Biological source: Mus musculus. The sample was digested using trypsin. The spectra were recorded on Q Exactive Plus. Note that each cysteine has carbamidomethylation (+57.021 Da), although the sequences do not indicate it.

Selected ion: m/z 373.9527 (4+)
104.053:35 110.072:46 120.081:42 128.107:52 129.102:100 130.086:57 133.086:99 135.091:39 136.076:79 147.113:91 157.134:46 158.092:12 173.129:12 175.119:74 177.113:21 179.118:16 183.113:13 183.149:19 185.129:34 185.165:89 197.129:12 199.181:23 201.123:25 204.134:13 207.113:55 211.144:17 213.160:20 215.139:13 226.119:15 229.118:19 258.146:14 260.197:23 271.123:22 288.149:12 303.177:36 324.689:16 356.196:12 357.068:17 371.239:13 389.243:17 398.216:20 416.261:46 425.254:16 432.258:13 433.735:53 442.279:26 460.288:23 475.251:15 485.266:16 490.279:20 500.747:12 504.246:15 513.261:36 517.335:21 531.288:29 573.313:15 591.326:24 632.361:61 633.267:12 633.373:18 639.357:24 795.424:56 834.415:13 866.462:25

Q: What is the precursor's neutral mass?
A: Neutral mass = 4 × (m/z − 1.00728) = 1491.782 Da.

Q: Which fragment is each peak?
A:
ion	m/z
y1+ +K	147.113
y2+ +L	260.197
y5+ +HQN	639.357
y7++ +PI	425.254
b2+ +MR	288.149
b4+ +PQ	513.261
y1-H2O+	129.102
y1-NH3+	130.086
b2-NH3+	271.123
a4+	485.266
M immonium	104.053
H immonium	110.072

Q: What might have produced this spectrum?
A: MRPQMPIHQNLK (prob. 99%)

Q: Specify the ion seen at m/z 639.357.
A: That's y5+ at m/z 639.357, in other words the last 5 residues (HQNLK), charge 1+.